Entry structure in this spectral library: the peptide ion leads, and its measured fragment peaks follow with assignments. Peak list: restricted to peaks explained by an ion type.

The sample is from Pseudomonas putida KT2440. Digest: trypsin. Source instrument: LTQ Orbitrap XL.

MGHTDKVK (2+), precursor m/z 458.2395
84.082 27 imm(K-NH3)
104.054 39 imm(M)
110.072 51 imm(H)
129.102 100 y1-H2O
130.087 36 y1-NH3
147.113 52 y1
246.183 20 y2
326.127 4 b3
355.204 46 y6-H2O++
364.209 89 y6++
383.714 22 y7-H2O++
392.720 45 y7++
449.235 54 p-H2O++
542.207 14 b5
590.352 29 y5
751.355 10 b7-H2O
784.430 17 y7
Match confidence: almost certain, 99%

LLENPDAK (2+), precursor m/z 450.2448
70.066 5 imm(P)
84.081 4 imm(K-NH3)
86.097 100 imm(L/I)
129.102 14 y1-H2O
147.112 5 y1
199.180 52 a2
218.149 13 y2
227.174 9 b2
430.231 12 y4
544.266 3 y5
655.299 1 y6-H2O
673.311 24 y6
682.341 3 b6
786.393 9 y7
Match confidence: highly likely, 95%

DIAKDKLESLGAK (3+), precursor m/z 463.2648
129.102 41 y1-H2O
130.086 8 y1-NH3
147.113 9 y1
200.139 36 y2-H2O
201.123 100 a2
229.118 12 b2
275.169 2 y3
475.288 5 y5
544.818 8 y10++
580.336 42 y11++
604.326 12 y6
717.410 4 y7
960.533 8 y9
Match confidence: almost certain, 99%

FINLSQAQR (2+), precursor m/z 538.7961
86.097 52 imm(L/I)
120.081 84 imm(F)
175.118 8 y1
200.139 10 int IN-CO
228.134 8 int IN
233.165 100 a2
261.160 23 b2
374.214 1 y3
375.202 22 b3
502.276 7 y4
589.304 46 y5
702.386 22 y6
799.400 8 y7-NH3
816.430 93 y7
Match confidence: almost certain, 99%